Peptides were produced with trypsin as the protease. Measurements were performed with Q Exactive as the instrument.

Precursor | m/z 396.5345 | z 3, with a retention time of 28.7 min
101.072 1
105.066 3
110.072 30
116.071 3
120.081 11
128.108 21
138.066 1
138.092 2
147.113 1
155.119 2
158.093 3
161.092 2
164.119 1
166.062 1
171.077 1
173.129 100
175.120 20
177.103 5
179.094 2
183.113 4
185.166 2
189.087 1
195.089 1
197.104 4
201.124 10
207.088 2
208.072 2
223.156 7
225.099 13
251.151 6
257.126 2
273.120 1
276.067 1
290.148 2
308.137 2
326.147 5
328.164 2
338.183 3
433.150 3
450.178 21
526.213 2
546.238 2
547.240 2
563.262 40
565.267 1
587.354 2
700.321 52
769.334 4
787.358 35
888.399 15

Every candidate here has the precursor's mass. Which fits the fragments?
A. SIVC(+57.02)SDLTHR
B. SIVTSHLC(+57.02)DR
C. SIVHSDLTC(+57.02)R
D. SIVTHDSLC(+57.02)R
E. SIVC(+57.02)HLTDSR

Answer: B
The counts of b and y ions that match are 3 for A, 8 for B, 3 for C, 4 for D and 3 for E.

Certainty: firm, 99%
Peak labels: {"175.120": "y1", "290.148": "y2", "450.178": "y3", "563.262": "y4", "700.321": "y5", "787.358": "y6", "888.399": "y7", "201.124": "b2", "158.093": "y1-NH3", "273.120": "y2-NH3", "433.150": "y3-NH3", "546.238": "y4-NH3", "183.113": "b2-H2O", "173.129": "a2", "161.092": "int(TS-CO)", "171.077": "int(TS-H2O)", "189.087": "int(TS)", "197.104": "int(SH-CO)", "207.088": "int(SH-H2O)", "223.156": "int(HL-CO)", "225.099": "int(SH)", "251.151": "int(HL)", "276.067": "int(C(+57.02)D)", "308.137": "int(TSH-H2O)", "326.147": "int(TSH)", "338.183": "int(SHL)", "526.213": "int(HLC(+57.02)D)", "110.072": "immonium H"}